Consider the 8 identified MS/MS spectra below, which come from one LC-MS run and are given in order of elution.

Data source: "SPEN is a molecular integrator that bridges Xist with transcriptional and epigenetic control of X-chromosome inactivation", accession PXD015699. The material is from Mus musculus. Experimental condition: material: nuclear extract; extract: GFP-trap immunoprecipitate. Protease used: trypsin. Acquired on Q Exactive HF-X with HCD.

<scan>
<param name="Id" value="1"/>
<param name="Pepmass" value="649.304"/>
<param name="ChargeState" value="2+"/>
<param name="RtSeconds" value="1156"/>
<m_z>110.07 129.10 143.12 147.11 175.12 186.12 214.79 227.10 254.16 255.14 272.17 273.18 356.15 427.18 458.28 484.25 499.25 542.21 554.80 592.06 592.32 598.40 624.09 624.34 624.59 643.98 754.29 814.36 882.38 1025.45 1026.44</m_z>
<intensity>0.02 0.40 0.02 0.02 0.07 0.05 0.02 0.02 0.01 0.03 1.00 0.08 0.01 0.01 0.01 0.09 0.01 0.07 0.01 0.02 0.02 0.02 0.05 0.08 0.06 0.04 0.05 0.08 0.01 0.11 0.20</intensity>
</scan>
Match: SGKPEEADPDPR
Estimated confidence: 90%
Elemental formula: C53H84N16O22 | Calculated mass: 1296.5946 Da | Cleavages seen: 5 of 11 | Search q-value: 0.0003 | Protein's organism: Mus musculus
Matched peaks: 175.12 -> y1, 272.17 -> y2, 484.25 -> y4, 1025.45 -> y9, 499.25 -> b5, 814.36 -> b8, 1026.44 -> b10, 254.16 -> y2-H2O, 255.14 -> b3-H2O, 186.12 -> int. GK, 227.10 -> int. PE, 356.15 -> int. PEE, 427.18 -> int. PEEA, 542.21 -> int. PEEAD

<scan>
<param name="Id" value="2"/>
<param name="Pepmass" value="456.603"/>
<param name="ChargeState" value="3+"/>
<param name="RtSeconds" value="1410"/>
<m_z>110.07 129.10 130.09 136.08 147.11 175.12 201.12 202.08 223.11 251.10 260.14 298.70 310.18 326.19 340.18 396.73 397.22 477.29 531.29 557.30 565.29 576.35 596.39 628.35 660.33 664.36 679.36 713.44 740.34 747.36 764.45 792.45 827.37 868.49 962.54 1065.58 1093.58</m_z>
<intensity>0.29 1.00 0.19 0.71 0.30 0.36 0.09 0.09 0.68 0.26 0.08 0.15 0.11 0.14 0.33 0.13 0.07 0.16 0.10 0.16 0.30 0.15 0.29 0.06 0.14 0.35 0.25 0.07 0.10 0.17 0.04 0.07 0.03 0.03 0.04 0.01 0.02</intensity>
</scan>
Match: HRVTGQIVAMKK
Estimated confidence: 99%
Elemental formula: C59H106N20O15S | Calculated mass: 1366.7867 Da | Cleavages seen: 5 of 11 | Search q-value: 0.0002 | Protein's organism: Mus musculus
Matched peaks: 147.11 -> y1, 477.29 -> y4, 576.35 -> y5, 679.36 -> b6, 340.18 -> b6 2+, 792.45 -> b7, 396.73 -> b7 2+, 1093.58 -> b10, 129.10 -> y1-H2O, 130.09 -> y1-NH3, 764.45 -> a7, 110.07 -> H immonium

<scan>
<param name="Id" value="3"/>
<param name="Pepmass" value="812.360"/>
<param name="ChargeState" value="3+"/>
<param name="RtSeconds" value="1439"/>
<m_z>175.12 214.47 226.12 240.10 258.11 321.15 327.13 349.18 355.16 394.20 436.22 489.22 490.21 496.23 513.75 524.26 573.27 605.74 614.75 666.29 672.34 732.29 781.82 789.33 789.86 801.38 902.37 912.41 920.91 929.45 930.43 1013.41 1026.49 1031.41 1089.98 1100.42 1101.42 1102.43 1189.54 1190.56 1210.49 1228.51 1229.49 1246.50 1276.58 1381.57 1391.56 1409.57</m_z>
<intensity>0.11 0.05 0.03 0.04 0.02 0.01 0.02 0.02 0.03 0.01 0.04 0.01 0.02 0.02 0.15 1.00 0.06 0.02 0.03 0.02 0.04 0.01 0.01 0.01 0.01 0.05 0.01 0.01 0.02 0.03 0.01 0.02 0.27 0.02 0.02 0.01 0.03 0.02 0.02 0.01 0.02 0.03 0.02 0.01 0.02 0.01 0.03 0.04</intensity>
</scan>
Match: EQSSYHGNQQSYPQEVHSSSR
Estimated confidence: 99%
Elemental formula: C100H147N33O39 | Calculated mass: 2434.0534 Da | Cleavages seen: 15 of 20 | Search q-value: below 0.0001 | Protein's organism: Mus musculus
Matched peaks: 175.12 -> y1, 349.18 -> y3, 436.22 -> y4, 573.27 -> y5, 672.34 -> y6, 801.38 -> y7, 929.45 -> y8, 1026.49 -> y9, 513.75 -> y9 2+, 1276.58 -> y11, 920.91 -> y16 2+, 258.11 -> b2, 732.29 -> b6, 789.33 -> b7, 1031.41 -> b9, 1246.50 -> b11, 1409.57 -> b12, 912.41 -> y8-NH3, 240.10 -> b2-H2O, 327.13 -> b3-H2O, 1013.41 -> b9-H2O, 1228.51 -> b11-H2O, 1229.49 -> b11-NH3, 614.75 -> b11-H2O 2+, 1391.56 -> b12-H2O, 1381.57 -> a12, 226.12 -> int. PQ, 355.16 -> int. PQE

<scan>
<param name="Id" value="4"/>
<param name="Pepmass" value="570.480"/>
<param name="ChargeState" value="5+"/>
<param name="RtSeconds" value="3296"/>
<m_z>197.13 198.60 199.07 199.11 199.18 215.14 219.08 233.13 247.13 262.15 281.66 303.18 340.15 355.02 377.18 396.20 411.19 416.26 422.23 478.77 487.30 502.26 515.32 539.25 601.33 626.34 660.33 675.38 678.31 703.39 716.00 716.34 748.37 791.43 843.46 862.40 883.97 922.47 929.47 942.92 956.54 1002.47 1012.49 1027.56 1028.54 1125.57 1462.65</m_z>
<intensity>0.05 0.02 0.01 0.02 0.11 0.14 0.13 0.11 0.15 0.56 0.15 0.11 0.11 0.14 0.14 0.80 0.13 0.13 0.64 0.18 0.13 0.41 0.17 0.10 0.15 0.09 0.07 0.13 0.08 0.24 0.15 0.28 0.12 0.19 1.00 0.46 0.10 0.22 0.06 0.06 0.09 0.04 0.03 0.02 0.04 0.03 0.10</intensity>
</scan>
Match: (-17.03)-QRQPPLLGDHPAEYGEGRGFPSVDSR
Estimated confidence: 90%
Elemental formula: C124H186N38O40 | Calculated mass: 2847.3689 Da | Cleavages seen: 8 of 25 | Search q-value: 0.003 | Protein's organism: Mus musculus
Matched peaks: 262.15 -> y2, 377.18 -> y3, 660.33 -> y6, 862.40 -> y16 2+, 678.31 -> y19 3+, 716.00 -> y20 3+, 396.20 -> b3, 198.60 -> b3 2+, 247.13 -> b4 2+, 703.39 -> b6, 1012.49 -> b19-H2O 2+, 716.34 -> y20 3+ 13C

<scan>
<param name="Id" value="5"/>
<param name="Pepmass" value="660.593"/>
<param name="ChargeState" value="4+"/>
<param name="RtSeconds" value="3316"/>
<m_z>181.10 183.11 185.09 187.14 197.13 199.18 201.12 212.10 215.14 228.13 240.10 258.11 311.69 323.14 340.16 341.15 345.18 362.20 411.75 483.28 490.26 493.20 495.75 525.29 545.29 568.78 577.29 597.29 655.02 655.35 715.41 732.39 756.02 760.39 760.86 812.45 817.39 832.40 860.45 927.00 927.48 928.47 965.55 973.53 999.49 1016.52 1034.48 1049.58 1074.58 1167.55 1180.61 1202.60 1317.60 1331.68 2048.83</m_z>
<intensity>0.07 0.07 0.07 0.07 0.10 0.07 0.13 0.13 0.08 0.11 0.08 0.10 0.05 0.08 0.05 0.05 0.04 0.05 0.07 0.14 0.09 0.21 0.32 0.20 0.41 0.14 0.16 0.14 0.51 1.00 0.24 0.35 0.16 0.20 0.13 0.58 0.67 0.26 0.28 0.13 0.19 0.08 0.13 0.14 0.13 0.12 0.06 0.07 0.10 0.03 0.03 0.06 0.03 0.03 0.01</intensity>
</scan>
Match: HAKEALSLAQMQEQTLQLEQQSK
Estimated confidence: 90%
Elemental formula: C111H187N33O39S | Calculated mass: 2638.3385 Da | Cleavages seen: 9 of 22 | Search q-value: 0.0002 | Protein's organism: Mus musculus
Matched peaks: 362.20 -> y3, 490.26 -> y4, 732.39 -> y6, 860.45 -> y7, 973.53 -> y8, 1074.58 -> y9, 1331.68 -> y11, 1049.58 -> b10, 525.29 -> b10 2+, 1180.61 -> b11, 345.18 -> y3-NH3

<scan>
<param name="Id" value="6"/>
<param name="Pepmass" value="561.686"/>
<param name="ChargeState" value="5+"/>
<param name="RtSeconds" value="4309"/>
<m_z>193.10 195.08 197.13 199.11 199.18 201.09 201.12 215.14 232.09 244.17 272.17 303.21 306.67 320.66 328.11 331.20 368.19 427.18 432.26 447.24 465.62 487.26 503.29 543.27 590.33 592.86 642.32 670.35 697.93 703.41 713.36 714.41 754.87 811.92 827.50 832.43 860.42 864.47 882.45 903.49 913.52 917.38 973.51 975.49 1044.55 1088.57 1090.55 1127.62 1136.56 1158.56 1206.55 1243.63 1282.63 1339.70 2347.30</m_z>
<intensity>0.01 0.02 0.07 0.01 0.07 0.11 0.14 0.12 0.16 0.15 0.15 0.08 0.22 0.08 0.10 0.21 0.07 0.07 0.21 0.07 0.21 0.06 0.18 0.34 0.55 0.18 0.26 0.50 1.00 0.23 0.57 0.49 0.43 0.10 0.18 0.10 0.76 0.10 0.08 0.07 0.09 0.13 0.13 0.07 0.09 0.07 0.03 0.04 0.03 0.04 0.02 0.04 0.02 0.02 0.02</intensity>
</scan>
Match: AREWPLETAELPEGHLEDWLEKR
Estimated confidence: 90%
Elemental formula: C126H190N34O39 | Calculated mass: 2803.3929 Da | Cleavages seen: 8 of 22 | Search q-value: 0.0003 | Protein's organism: Mus musculus
Matched peaks: 303.21 -> y2, 432.26 -> y3, 975.49 -> y7, 1088.57 -> y8, 754.87 -> y12 2+, 543.27 -> b4, 320.66 -> b5 2+, 882.45 -> b7, 368.19 -> b6-H2O 2+

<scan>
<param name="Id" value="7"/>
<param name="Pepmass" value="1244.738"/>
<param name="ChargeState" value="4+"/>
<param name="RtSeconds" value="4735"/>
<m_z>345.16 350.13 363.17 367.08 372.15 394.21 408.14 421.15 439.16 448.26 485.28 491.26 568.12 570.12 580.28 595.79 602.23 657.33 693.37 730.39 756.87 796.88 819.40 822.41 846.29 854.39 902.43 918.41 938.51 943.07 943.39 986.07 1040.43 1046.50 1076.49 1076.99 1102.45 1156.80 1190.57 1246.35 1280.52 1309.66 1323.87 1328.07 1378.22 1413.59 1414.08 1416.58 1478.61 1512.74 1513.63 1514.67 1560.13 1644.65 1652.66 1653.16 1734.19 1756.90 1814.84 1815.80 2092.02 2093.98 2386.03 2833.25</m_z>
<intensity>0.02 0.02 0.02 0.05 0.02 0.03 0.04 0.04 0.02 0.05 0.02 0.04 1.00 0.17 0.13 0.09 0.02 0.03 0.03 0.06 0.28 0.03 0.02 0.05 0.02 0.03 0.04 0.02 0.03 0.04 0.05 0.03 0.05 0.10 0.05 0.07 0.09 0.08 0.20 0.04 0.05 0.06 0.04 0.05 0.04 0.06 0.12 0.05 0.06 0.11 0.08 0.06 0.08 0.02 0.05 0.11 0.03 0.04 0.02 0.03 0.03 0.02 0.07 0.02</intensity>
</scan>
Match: GYSMYEDYENEQYGEYEGDEEEDMGKEDYDDFTKELNQYR
Estimated confidence: 90%
Elemental formula: C213H291N49O86S2 | Calculated mass: 4974.9345 Da | Cleavages seen: 12 of 39 | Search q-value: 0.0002 | Protein's organism: Mus musculus
Matched peaks: 580.28 -> y4, 693.37 -> y5, 822.41 -> y6, 657.33 -> y10 2+, 918.41 -> y14 2+, 1076.49 -> y17 2+, 1413.59 -> y23 2+, 1652.66 -> y27 2+, 1734.19 -> y28 2+, 439.16 -> b4, 602.23 -> b5, 846.29 -> b7, 421.15 -> b4-H2O, 1076.99 -> y17 2+ 13C, 1414.08 -> y23 2+ 13C, 1653.16 -> y27 2+ 13C

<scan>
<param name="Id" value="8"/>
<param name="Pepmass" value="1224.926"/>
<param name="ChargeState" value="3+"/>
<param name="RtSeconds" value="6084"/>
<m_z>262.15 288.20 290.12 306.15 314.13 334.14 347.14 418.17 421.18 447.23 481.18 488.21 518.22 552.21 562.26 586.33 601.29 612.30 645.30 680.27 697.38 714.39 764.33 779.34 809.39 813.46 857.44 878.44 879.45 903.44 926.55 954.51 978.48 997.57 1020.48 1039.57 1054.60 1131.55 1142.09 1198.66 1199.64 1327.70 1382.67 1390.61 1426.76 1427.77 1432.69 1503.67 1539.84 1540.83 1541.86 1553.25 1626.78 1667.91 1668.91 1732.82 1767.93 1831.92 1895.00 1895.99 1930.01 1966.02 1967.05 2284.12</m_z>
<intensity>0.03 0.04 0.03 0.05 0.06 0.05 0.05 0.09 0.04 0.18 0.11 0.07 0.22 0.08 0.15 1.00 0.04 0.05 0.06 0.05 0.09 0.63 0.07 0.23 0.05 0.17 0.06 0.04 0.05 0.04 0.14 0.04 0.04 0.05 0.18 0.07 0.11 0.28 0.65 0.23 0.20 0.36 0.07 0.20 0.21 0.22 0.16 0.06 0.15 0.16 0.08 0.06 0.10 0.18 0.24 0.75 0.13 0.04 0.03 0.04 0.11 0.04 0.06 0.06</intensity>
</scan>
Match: HAPDFQITYCVDPLRQAIAESWPMILDDSNAR
Estimated confidence: 90%
Elemental formula: C162H246N44O50S2 | Calculated mass: 3671.7501 Da | Cleavages seen: 10 of 31 | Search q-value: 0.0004 | Protein's organism: Mus musculus
Matched peaks: 447.23 -> y4, 562.26 -> y5, 903.44 -> y8, 1131.55 -> y10, 1142.09 -> y20 2+, 1432.69 -> y25 2+, 1553.25 -> y27 2+, 1626.78 -> y28 2+, 1732.82 -> y30 2+, 421.18 -> b4, 809.39 -> b7, 1390.61 -> b12, 978.48 -> b17 2+, 481.18 -> int. YCVD, 488.21 -> int. PDFQ, 601.29 -> int. PDFQI